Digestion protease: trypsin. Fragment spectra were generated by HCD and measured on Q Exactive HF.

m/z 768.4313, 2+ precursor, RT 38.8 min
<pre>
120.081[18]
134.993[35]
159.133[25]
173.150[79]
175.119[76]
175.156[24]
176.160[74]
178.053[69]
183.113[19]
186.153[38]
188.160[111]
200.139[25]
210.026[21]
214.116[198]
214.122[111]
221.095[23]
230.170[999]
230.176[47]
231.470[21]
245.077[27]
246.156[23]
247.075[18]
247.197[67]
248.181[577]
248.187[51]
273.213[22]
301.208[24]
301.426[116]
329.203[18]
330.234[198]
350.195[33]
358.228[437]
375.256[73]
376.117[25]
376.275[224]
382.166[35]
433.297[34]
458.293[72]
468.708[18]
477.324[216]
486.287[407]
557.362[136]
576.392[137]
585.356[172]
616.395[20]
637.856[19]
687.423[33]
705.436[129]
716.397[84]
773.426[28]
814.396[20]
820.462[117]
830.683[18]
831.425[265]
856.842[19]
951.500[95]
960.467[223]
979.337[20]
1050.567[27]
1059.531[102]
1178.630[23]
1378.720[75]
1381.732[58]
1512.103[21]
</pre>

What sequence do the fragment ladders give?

The 2+ precursor ion, m/z 768.4313, has neutral mass 1534.848 Da.

y-ion ladder, read starting at the C-terminus, from H2O plus a proton (19.018):
y1 376.275: +357.257 = K(+229.16)
y2 477.324: +101.049 = T
y3 576.392: +99.068 = V
y4 705.436: +129.044 = E
y5 820.462: +115.026 = D
y6 951.500: +131.038 = M
y7 1050.567: +99.067 = V
y8 1178.630: +128.063 = Q
What is left from the last y ion to MH+: 357.23 = Q with the terminal +229.16

For the b series, read from the N-terminus and start from a proton (1.007):
b1 358.228: +357.221 = Q with the terminal +229.16
b2 486.287: +128.059 = Q
b3 585.356: +99.069 = V
b4 716.397: +131.041 = M
b5 831.425: +115.028 = D
b6 960.467: +129.042 = E
b7 1059.531: +99.064 = V
MH+ less water exceeds the last b ion by 458.31, corresponding to a gap that fits K(+229.16) + T (order open)

Assigned peptide (+229.16)-QQVMDEVTK(+229.16), theoretical mass 1534.843 Da.

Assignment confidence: high, 99%
Identified fragments:
| m/z | ion |
|---|---|
| 230.170 | tag ion |
| 245.077 | int DE |
| 247.075 | int MD |
| 330.234 | a1 |
| 358.228 | b1 |
| 376.117 | int MDE |
| 376.275 | y1 |
| 458.293 | a2 |
| 477.324 | y2 |
| 486.287 | b2 |
| 557.362 | a3 |
| 576.392 | y3 |
| 585.356 | b3 |
| 687.423 | y4-H2O |
| 705.436 | y4 |
| 716.397 | b4 |
| 814.396 | b5-NH3 |
| 820.462 | y5 |
| 831.425 | b5 |
| 951.500 | y6 |
| 960.467 | b6 |
| 1050.567 | y7 |
| 1059.531 | b7 |
| 1178.630 | y8 |